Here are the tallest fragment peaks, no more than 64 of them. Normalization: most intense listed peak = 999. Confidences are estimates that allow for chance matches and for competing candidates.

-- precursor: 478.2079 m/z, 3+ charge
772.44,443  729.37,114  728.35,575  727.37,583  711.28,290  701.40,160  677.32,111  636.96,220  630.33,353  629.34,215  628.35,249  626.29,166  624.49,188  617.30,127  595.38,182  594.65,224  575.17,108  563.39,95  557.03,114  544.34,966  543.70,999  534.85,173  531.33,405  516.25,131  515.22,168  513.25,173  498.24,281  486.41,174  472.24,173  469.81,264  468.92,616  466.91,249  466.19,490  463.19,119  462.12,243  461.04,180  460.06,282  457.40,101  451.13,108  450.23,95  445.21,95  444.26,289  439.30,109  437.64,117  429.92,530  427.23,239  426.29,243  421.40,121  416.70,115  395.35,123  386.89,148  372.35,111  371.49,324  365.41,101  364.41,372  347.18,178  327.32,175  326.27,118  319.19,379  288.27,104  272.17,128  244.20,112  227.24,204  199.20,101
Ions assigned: [(543.70, "y9++"), (727.37, "y6"), (429.92, "y7++"), (319.19, "a2"), (364.41, "y6++"), (498.24, "y4"), (462.12, "b3"), (636.96, "y10++"), (347.18, "b2"), (486.41, "y8++"), (626.29, "y5"), (575.17, "b4")]
Interpretation: C(cam)WDIMTQAHDR
Confidence: high, 99%
Chemical formula: C59H89N19O19S2; Intensity explained: 27%; Bonds covered: 7 of 10; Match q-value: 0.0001; Measured neutral mass: 1431.602 Da; Stretches of unproven order: A8-R11

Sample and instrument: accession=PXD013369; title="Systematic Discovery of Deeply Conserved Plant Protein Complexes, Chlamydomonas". The sample derives from Chlamydomonas reinhardtii. Digestion: trypsin. Fragmentation was done with CID. Fragment masses are of low resolution, good to about 0.5 m/z.